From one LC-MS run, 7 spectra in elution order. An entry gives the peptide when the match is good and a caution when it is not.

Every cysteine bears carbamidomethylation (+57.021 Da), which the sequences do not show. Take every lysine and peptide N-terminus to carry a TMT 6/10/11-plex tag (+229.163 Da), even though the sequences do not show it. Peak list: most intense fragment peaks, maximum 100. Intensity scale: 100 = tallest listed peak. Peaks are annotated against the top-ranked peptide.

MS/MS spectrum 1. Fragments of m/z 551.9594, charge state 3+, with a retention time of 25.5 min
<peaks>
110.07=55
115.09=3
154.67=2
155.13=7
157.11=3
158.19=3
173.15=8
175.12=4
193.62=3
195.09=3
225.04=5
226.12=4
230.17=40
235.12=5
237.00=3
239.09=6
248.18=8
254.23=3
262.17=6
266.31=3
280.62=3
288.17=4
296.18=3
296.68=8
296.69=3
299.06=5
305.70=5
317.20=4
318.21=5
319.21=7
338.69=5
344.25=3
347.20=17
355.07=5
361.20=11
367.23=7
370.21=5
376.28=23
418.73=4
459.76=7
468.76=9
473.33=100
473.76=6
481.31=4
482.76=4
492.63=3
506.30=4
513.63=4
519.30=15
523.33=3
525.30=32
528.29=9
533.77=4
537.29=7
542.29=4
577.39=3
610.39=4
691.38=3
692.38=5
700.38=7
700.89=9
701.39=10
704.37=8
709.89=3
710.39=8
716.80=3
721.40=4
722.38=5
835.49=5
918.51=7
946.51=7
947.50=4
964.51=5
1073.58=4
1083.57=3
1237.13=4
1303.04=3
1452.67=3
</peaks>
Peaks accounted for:
376.28: y1 +K
473.33: y2 +P
610.39: y3 +H
305.70: y3++
367.23: b1 +H
523.33: b2 +R
262.17: b2++
506.30: b2-NH3
296.68: b3-H3PO4++
721.40: b4-H3PO4
361.20: b4-H3PO4++
946.51: b6-H3PO4
473.76: b6-H3PO4++
1083.57: b7-H3PO4
542.29: b7-H3PO4++
519.30: parent-H3PO4+++
226.12: int PQ
235.12: int HP
110.07: Imm-H
230.17: intact tag
Candidate sequences:
* HRS[Phospho]EPQHPK - 0.99
PTMs: phosphorylation on S3; Monoisotopic mass: 1652.8554 Da; Matched intensity: 49%; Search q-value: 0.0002; Protein's organism: Homo sapiens

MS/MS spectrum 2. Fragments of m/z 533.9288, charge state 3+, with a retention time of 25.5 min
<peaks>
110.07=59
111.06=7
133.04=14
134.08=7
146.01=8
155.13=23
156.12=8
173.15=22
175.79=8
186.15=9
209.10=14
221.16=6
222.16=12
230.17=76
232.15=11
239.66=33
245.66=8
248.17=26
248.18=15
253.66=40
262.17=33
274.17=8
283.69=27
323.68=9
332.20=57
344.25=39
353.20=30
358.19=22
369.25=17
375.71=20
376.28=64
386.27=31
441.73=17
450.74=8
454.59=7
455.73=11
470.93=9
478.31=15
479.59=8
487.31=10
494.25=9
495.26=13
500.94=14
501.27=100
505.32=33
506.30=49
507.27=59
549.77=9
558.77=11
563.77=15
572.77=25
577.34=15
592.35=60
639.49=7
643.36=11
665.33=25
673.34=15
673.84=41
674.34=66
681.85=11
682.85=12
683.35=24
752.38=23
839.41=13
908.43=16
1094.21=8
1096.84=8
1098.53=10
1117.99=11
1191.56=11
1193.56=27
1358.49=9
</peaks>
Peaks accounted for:
376.28: y1 +K
505.32: y2 +E
592.35: y3 +S
752.38: y4 +C
839.41: y5 +S
386.27: b1 +R
262.17: b2++ +H
487.31: y2-H2O
908.43: y6-H3PO4
558.77: y8-H3PO4++
506.30: b2-NH3
253.66: b2-NH3++
577.34: b3-NH3
332.20: b4-H3PO4++
375.71: b5-H3PO4++
455.73: b6-H3PO4++
563.77: b8-H3PO4++
501.27: parent-H3PO4+++
209.10: int HA
110.07: Imm-H
133.04: Imm-C(cam)
230.17: intact tag
Candidate sequences:
* RHAS[Phospho]SCSEK - 0.98
PTMs: phosphorylation on S4; Monoisotopic mass: 1598.7642 Da; Matched intensity: 47%; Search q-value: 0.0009; Protein's organism: Homo sapiens

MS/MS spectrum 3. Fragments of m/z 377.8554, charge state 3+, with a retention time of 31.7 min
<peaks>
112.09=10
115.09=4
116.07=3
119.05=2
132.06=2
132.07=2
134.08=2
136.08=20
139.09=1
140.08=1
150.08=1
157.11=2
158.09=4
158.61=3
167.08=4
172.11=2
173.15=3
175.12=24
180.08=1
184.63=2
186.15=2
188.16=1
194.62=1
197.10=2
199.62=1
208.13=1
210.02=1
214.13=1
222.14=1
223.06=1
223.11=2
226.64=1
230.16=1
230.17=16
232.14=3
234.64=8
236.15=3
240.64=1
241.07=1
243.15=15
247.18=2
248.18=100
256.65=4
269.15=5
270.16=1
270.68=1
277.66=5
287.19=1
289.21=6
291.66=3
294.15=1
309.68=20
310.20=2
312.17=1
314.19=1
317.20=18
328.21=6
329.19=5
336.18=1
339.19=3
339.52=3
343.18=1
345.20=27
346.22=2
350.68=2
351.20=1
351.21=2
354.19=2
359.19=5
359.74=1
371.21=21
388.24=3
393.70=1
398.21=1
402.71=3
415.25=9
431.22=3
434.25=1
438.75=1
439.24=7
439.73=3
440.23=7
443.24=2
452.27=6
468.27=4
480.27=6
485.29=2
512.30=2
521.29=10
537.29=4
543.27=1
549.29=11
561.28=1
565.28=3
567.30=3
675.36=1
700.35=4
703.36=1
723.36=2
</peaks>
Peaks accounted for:
175.12: y1 +R
388.24: y3 +GR
194.62: y3++
485.29: y4 +P
243.15: y4++
317.20: b1 +S
480.27: b2 +Y
157.11: y1-H2O
158.09: y1-NH3
314.19: y2-NH3
371.21: y3-NH3
468.27: y4-NH3
234.64: y4-NH3++
277.66: y5-H3PO4++
359.19: y6-H3PO4++
549.29: b3-H3PO4
703.36: b5-H3PO4
289.21: a1
452.27: a2
345.20: parent-H3PO4+++
112.09: Imm-R-NH3
136.08: Imm-Y
230.17: intact tag
Candidate sequences:
* SYS[Phospho]PGRR - 0.99
PTMs: phosphorylation on S3; Monoisotopic mass: 1130.5437 Da; Matched intensity: 42%; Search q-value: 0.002; Protein's organism: Homo sapiens

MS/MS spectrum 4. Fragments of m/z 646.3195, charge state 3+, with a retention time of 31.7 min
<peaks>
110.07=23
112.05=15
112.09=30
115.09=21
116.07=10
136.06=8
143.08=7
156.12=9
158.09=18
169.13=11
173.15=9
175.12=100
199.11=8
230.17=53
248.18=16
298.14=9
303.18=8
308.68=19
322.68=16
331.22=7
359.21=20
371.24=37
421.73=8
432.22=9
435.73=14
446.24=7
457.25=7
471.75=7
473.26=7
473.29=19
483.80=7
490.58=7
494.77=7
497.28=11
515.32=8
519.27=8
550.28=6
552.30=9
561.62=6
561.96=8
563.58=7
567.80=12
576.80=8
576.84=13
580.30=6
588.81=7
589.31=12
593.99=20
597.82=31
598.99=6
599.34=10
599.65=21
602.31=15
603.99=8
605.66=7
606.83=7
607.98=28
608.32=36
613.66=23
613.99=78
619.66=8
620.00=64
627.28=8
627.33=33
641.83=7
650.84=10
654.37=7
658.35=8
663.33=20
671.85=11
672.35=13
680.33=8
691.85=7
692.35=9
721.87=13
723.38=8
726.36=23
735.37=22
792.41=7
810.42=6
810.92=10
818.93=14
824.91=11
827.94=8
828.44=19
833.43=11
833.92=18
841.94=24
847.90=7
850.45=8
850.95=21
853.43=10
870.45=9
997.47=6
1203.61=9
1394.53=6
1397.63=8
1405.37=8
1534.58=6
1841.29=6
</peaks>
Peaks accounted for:
175.12: y1 +R
371.24: y3 +PV
359.21: b1 +E
515.32: b2 +R
322.68: b3++ +E
870.45: b5 +PE
435.73: b5++
550.28: b8++ +AAS
671.85: b10++ +SR
158.09: y1-NH3
497.28: y5-H3PO4
627.33: b3-NH3
853.43: b5-NH3
663.33: b10-NH3++
691.85: b11-NH3++
331.22: a1
613.66: parent-H3PO4+++
298.14: int PEA
112.09: Imm-R-NH3
230.17: intact tag
672.35: b10++ 13C
692.35: b11-NH3++ 13C
Candidate sequences:
* EREPEAASSRGS[Phospho]PVR - 0.95
PTMs: phosphorylation on S12; Monoisotopic mass: 1935.9367 Da; Matched intensity: 31%; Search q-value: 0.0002; Protein's organism: Homo sapiens

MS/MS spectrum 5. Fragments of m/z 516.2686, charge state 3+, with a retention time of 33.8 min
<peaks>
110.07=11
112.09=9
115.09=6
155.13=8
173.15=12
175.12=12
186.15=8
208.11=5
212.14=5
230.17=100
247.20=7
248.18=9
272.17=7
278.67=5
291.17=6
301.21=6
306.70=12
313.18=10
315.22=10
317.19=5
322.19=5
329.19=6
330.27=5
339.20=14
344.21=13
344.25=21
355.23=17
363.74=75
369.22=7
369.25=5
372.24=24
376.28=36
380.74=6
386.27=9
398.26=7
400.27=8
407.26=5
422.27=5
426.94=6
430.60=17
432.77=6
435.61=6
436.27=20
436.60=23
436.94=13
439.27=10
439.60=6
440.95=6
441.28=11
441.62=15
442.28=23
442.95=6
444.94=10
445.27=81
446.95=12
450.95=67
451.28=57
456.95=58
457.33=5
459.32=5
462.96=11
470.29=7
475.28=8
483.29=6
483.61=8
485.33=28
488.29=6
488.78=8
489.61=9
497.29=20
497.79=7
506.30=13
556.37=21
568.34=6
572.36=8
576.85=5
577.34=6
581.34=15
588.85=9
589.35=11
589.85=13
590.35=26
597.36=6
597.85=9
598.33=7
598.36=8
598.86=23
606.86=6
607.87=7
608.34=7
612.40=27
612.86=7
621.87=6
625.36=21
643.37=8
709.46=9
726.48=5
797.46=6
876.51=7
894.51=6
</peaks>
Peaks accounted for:
376.28: y1 +K
315.22: y3++ +PR
726.48: y4 +P
363.74: y4++
386.27: b1 +R
612.40: y3-NH3
306.70: y3-NH3++
709.46: y4-NH3
355.23: y4-NH3++
398.26: y5-H3PO4++
470.29: b2-NH3
278.67: b3-H3PO4++
459.32: a2
483.61: parent-H3PO4+++
112.09: Imm-R-NH3
230.17: intact tag
Candidate sequences:
* RTS[Phospho]S[Phospho]PPRK - 0.80
* RT[Phospho]SS[Phospho]PPRK - 0.15
Positional isomers that this scan does not fully resolve.
Protein's organism: Homo sapiens

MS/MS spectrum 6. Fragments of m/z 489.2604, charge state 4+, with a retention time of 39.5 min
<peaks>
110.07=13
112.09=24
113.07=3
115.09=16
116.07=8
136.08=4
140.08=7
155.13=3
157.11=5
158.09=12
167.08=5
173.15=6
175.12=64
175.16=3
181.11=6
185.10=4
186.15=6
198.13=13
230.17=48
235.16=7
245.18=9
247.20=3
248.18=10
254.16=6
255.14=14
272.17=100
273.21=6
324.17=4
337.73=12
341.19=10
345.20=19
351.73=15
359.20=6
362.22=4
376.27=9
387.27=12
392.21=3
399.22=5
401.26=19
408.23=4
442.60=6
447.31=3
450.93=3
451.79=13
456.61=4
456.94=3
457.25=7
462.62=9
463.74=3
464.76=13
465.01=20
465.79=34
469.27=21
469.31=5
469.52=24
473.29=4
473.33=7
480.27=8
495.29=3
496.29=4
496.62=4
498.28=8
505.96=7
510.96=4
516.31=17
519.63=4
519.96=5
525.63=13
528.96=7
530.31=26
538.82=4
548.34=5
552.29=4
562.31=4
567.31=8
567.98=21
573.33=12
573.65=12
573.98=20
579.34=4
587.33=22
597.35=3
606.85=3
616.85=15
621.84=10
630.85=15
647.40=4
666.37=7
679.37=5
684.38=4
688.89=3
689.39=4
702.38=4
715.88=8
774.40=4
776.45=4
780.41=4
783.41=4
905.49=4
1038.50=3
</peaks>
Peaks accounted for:
175.12: y1 +R
272.17: y2 +P
359.20: y3 +S
345.20: b1 +D
351.73: b2++ +K
401.26: b3++ +V
465.79: b4++ +E
530.31: b5++ +E
587.33: b6++ +N
157.11: y1-H2O
158.09: y1-NH3
254.16: y2-H2O
255.14: y2-NH3
341.19: y3-H2O
498.28: y4-NH3
597.35: y5-NH3
399.22: y7-H3PO4++
463.74: y8-H3PO4++
621.84: b7-H3PO4++
464.76: parent-H3PO4++++
112.09: Imm-R-NH3
230.17: intact tag
465.01: parent-H3PO4++++ 13C
Candidate sequences:
* DKVEENS[Phospho]VRSPR - 0.85
* DKVEENSVRS[Phospho]PR - 0.10
Positional isomers that this scan does not fully resolve.
PTMs: phosphorylation on S7; Monoisotopic mass: 1953.0086 Da; Matched intensity: 47%; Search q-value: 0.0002; Protein's organism: Homo sapiens

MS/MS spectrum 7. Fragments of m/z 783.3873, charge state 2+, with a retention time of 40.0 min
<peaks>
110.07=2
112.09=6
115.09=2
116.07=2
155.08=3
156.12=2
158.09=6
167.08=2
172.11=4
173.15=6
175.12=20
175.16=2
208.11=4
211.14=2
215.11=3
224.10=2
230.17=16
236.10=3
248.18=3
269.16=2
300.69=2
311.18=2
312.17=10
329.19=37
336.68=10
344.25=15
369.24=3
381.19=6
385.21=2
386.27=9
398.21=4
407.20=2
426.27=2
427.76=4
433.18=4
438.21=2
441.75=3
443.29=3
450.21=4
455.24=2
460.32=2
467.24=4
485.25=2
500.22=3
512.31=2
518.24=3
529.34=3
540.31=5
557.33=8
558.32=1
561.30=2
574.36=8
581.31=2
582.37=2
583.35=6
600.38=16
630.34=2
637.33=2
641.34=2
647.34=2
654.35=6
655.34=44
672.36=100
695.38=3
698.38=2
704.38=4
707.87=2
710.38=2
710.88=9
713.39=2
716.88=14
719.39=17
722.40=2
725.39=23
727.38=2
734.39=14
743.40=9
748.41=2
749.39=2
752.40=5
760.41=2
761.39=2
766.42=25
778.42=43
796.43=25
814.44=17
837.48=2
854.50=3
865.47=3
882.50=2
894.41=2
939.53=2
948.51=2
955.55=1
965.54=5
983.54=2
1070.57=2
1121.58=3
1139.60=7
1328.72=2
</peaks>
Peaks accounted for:
175.12: y1 +R
329.19: y3 +PG
894.41: y8
386.27: b1 +R
443.29: b2 +G
557.33: b3 +N
672.36: b4 +D
882.50: b6 +PL
441.75: b6++
983.54: b7 +T
1070.57: b8 +S
158.09: y1-NH3
215.11: y2-NH3
311.18: y3-H2O
312.17: y3-NH3
398.21: y4-H3PO4
485.25: y5-H3PO4
796.43: y8-H3PO4
426.27: b2-NH3
540.31: b3-NH3
654.35: b4-H2O
655.34: b4-NH3
865.47: b6-NH3
965.54: b7-H2O
1139.60: b9-H3PO4
647.34: b11-H3PO4++
529.34: a3
854.50: a6
955.55: a7
734.39: parent-H3PO4++
155.08: int PG
211.14: int PL
112.09: Imm-R-NH3
230.17: intact tag
Candidate sequences:
* RGNDPLTSS[Phospho]PGR - 0.99
PTMs: phosphorylation on S9; Monoisotopic mass: 1564.7562 Da; Matched intensity: 51%; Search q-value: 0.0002; Protein's organism: Homo sapiens

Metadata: Organism(s): Homo sapiens. Sample details: strain: HuCCT1; material: biliary tract cancer cells; extract: IMAC phosphopeptide enrichment. The proteins had been digested by trypsin. Instrument = Q Exactive.